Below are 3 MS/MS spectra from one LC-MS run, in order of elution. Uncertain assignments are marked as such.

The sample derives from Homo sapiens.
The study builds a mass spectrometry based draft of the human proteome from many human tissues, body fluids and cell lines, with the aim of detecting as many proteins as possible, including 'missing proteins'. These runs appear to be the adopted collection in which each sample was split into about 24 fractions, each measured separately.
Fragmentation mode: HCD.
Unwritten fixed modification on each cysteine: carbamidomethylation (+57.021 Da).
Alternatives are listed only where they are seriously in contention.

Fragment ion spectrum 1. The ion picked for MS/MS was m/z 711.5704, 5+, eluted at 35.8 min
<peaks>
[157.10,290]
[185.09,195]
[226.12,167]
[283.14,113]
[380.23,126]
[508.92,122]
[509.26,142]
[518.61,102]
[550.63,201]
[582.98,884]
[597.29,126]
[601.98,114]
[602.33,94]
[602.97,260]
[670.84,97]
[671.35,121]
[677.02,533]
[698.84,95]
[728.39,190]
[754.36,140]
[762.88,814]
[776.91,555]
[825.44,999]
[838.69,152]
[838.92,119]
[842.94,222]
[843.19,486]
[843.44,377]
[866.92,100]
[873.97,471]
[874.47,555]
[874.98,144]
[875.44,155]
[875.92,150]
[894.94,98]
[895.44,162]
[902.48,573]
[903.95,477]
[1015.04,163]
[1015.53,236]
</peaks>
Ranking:
1. SPPGKPQGPPPQGGNQPQGPPPPPGKPQGPPPQGGNK at M+1 | 60%
Precursor neutral mass: 3552.816 Da (M+1 peak)
Explained peaks: 157.10 a2, 185.09 b2, 226.12 PQ internal, 283.14 PQG internal, 380.23 PPGK internal, 550.63 y17³⁺, 582.98 y18³⁺, 671.35 y14-NH3²⁺, 677.02 y21³⁺, 728.39 y15²⁺, 754.36 b16-NH3²⁺, 762.88 b16²⁺, 776.91 y16²⁺, 825.44 y17²⁺, 866.92 b18-NH3²⁺, 873.97 y18²⁺, 874.47 y18²⁺ isotope, 875.44 b18²⁺, 894.94 b19-H2O²⁺, 895.44 b19-NH3²⁺, 902.48 y19²⁺, 903.95 b19²⁺, 1015.04 y21²⁺

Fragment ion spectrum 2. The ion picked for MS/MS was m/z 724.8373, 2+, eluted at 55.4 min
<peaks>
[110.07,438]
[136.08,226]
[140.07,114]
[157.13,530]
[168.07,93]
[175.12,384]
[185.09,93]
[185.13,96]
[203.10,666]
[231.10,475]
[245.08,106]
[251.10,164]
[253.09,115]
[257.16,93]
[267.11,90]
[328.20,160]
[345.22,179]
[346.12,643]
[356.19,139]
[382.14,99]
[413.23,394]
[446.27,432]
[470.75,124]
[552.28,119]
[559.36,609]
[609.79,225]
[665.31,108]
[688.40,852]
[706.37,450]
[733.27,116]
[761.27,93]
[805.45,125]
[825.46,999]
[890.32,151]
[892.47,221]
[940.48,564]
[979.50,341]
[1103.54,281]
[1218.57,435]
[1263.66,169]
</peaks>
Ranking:
1. TEDYDHEITGLR | 99%
Matched intensity: 78% | Backbone bonds with an ion: 9 of 11 | Protein's organism: Homo sapiens | Precursor neutral mass: 1447.660 Da
Explained peaks: 110.07 H immonium, 136.08 Y immonium, 175.12 y1, 203.10 a2, 231.10 b2, 245.08 ED internal, 253.09 DH internal, 267.11 HE internal, 328.20 y3-NH3, 345.22 y3, 346.12 b3, 382.14 DHE internal, 413.23 y7²⁺, 446.27 y4, 470.75 y8²⁺, 552.28 y9²⁺, 559.36 y5, 609.79 y10²⁺, 665.31 y11-H2O²⁺, 688.40 y6, 733.27 a6, 761.27 b6, 825.46 y7, 890.32 b7, 940.48 y8, 1103.54 y9, 1218.57 y10

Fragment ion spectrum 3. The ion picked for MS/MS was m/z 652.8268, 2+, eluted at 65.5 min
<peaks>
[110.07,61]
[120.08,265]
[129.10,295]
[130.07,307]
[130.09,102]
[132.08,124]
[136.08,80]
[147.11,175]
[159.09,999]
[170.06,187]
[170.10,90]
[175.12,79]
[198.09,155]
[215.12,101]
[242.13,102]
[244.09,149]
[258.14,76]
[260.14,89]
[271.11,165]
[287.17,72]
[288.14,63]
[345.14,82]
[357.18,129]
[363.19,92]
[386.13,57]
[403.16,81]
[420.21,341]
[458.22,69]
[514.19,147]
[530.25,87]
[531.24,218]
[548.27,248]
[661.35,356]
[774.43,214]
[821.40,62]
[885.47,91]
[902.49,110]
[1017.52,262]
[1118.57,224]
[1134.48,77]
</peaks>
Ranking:
1. WTDQLLQGSEK | 99%
Matched intensity: 70% | Backbone bonds with an ion: 9 of 10 | Protein's organism: Homo sapiens | Precursor neutral mass: 1303.639 Da
Explained peaks: 129.10 y1-H2O, 130.09 y1-NH3, 147.11 y1, 159.09 W immonium, 244.09 DQ internal, 258.14 y2-H2O, 260.14 a2, 288.14 b2, 345.14 TDQ internal, 357.18 DQL internal, 363.19 y3, 403.16 b3, 420.21 y4, 458.22 TDQL internal, 514.19 b4-NH3, 530.25 y5-H2O, 531.24 y5-NH3, 548.27 y5, 661.35 y6, 774.43 y7, 885.47 y8-NH3, 902.49 y8, 1017.52 y9, 1118.57 y10